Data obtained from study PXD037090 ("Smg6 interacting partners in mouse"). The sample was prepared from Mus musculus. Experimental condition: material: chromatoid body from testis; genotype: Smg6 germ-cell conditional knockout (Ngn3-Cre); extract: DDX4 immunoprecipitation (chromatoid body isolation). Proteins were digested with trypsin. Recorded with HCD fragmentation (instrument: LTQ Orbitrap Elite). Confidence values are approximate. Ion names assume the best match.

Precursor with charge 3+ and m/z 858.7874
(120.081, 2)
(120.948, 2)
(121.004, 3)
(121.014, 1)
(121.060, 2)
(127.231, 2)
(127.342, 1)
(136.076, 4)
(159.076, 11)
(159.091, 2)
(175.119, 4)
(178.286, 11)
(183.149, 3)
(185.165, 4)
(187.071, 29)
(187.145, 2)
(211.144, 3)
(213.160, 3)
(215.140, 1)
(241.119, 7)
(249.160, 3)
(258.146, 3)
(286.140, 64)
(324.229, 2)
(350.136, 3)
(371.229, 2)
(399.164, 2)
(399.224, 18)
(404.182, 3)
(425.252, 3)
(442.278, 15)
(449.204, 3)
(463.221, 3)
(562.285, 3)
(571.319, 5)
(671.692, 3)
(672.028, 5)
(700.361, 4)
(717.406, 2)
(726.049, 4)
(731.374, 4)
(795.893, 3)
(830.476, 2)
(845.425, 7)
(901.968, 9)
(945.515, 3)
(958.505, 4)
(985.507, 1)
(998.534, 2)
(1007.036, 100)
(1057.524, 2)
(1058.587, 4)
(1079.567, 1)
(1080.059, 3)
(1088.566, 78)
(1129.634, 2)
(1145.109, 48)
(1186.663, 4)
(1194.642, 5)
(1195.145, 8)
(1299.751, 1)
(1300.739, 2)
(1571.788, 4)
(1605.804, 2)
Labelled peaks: 175.12 -> y1 +R, 442.28 -> y4 +PGL, 571.32 -> y5 +E, 700.36 -> y6 +E, 1057.52 -> y9 +EVE, 731.37 -> y12++ +FTR, 795.89 -> y13++ +E, 845.43 -> y14++ +V, 901.97 -> y15++ +L, 958.51 -> y16++ +I, 1007.04 -> y17++ +P, 1088.57 -> y18++ +Y, 1145.11 -> y19++ +I, 1194.64 -> y20++ +V, 187.07 -> b2 +DA, 286.14 -> b3 +V, 399.22 -> b4 +I, 562.29 -> b5 +Y, 425.25 -> y4-NH3, 1079.57 -> y18-H2O++, 1080.06 -> y18-NH3++, 159.08 -> a2, 258.15 -> a3, 371.23 -> a4, 183.15 -> int. PI-CO, 185.17 -> int. VI-CO, 211.14 -> int. PI, 213.16 -> int. VI, 324.23 -> int. PIL, 120.08 -> imm. F, 136.08 -> imm. Y, 1195.15 -> y20++ 13C
Interpretation: DAVIYPILVEFTREVEEEPGLR
How sure: very strong, 99%
Lower-ranked matches: nothing close
Modified residues: none
Calculated mass: 2573.3377 Da
Precursor mass error: +1.0 ppm
Cleavages seen: 14 of 21
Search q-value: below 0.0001
Protein: Hypoxia up-regulated protein 1 (Hyou1, Q9JKR6)
Protein positions: 439-460
Precursor neutral mass: 2573.340 Da
Order not fixed by the main ion series: D1-A2, F11-R13, E14-E16, P19-L21